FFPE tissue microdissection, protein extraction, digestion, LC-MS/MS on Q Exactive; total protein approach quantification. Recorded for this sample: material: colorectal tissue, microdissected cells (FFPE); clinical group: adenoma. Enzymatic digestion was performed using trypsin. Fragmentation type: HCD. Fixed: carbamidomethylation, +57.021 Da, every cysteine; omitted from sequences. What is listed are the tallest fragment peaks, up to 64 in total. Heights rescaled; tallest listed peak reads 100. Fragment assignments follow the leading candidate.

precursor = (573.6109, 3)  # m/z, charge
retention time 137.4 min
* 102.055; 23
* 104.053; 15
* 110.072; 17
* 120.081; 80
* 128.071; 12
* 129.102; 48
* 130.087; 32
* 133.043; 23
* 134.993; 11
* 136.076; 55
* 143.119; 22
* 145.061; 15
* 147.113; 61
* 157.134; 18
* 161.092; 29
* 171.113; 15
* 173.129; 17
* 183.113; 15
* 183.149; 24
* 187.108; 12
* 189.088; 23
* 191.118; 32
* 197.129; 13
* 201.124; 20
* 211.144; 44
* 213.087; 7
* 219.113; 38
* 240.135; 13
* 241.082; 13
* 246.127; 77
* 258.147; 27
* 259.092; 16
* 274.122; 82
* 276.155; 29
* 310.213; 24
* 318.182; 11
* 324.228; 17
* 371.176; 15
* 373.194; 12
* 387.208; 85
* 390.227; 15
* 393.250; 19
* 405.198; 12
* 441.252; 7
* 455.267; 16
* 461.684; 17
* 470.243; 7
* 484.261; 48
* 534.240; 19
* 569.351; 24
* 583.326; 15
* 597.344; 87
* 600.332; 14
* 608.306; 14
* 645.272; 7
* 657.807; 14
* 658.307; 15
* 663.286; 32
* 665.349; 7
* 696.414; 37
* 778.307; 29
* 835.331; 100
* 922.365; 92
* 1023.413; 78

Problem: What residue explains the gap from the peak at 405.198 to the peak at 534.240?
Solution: Taking the difference yields 129.042, in agreement with glutamate (E), residue mass 129.043.

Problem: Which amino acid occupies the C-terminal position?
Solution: K = lysine.

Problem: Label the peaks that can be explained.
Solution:
147.113  y1
276.155  y2
405.198  y3
534.240  y4
663.286  y5
778.307  y6
835.331  y7
922.365  y8
461.684  y8++
1023.413  y9
274.122  b2
387.208  b3
484.261  b4
597.344  b5
696.414  b6
129.102  y1-H2O
130.087  y1-NH3
258.147  y2-H2O
645.272  y5-H2O
657.807  y12-H2O++
658.307  y12-NH3++
133.043  a1
246.127  a2
569.351  a5
145.061  internal SG
161.092  internal TS-CO
173.129  internal VT-CO
183.113  internal VT-H2O
183.149  internal LP-CO
189.088  internal TS
201.124  internal VT
211.144  internal LP
241.082  internal EE-H2O
259.092  internal EE
310.213  internal PLV
324.228  internal ILP
102.055  E immonium

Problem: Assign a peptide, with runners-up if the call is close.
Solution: CILPLVTSGDEEEEK
Assignment confidence: almost certain

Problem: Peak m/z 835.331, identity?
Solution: Identity of m/z 835.331: y7 - the last 7 residues (GDEEEEK), charge 1+.

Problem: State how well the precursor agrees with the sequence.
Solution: Theoretical m/z = 573.6100, thus error = +1.6 ppm.

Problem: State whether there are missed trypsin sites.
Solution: No site was missed.

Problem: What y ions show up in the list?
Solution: y1, y2, y3, y4, y5, y6, y7, y8 and y9.